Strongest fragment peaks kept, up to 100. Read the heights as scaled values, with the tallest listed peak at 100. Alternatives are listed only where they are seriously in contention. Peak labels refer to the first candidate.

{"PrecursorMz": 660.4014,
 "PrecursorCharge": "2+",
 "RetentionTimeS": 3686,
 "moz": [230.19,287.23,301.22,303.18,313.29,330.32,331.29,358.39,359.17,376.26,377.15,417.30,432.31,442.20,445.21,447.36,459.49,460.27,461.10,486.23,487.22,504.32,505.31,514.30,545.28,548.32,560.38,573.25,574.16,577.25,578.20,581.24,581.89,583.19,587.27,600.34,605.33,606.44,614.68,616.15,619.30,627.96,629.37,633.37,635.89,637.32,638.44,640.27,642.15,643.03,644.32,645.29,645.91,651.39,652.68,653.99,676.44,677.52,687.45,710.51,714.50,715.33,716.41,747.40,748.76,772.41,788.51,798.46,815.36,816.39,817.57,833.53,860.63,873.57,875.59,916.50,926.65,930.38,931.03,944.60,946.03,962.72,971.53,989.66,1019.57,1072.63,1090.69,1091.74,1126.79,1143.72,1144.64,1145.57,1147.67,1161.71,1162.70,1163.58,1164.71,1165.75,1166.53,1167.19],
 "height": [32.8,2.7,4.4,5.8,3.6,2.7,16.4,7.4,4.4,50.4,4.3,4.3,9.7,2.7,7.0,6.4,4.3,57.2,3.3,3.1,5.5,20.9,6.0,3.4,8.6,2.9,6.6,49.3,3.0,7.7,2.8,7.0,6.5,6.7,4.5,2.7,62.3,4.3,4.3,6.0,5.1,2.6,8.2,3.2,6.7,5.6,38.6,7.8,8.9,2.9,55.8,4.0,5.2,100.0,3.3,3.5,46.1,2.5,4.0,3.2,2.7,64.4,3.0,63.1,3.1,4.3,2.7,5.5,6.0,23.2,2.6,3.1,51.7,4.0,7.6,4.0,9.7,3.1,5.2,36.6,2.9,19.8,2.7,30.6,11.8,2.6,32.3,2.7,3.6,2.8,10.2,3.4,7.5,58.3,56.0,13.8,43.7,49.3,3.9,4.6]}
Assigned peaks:
ion	m/z
y1 +K[TMT6plex]	376.26
y2 +Q	504.32
y3 +T	605.33
y4 +A	676.44
y5 +A	747.40
y6 +L	860.63
y7 +E	989.66
b1 +[TMT6plex]-T	331.29
b2 +E	460.27
b3 +L	573.25
b4 +A	644.32
b5 +A	715.33
b6 +T	816.39
b7 +Q	944.60
y7-H2O	971.53
b2-H2O	442.20
b6-H2O	798.46
b7-H2O	926.65
a1	303.18
a2	432.31
a3	545.28
prec-H2O 2+	651.39
y1 isotope	377.15
b2 isotope	461.10
y2 isotope	505.31
b3 isotope	574.16
y3 isotope	606.44
b4 isotope	645.29
y4 isotope	677.52
b5 isotope	716.41
b6 isotope	817.57
Sequences that fit:
#1 [TMT6plex]-TELAATQK[TMT6plex]	near certain, 99%
PTMs: a TMT 6/10/11-plex tag on the N-terminus and a TMT 6/10/11-plex tag on K8; Chemical formula: C52[13C]8H104N12[15N]2O18; Bonds covered: 7 of 7; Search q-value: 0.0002; Neutral mass: 1318.788 Da

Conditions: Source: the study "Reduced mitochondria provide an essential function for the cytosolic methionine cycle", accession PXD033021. Species: Paratrimastix pyriformis. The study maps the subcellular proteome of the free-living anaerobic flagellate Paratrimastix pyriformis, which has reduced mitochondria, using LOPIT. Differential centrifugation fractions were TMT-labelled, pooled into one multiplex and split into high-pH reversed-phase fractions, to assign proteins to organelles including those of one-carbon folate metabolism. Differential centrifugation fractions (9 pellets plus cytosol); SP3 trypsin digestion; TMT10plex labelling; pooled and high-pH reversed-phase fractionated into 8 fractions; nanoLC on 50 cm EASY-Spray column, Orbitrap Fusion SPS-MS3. Sample conditions: material: cells; tmt channels: differential centrifugation subcellular fractions (LOPIT). The protease here was trypsin. MS/MS on Orbitrap Fusion, fragmentation by CID. Fragment m/z values are accurate only to about 0.5.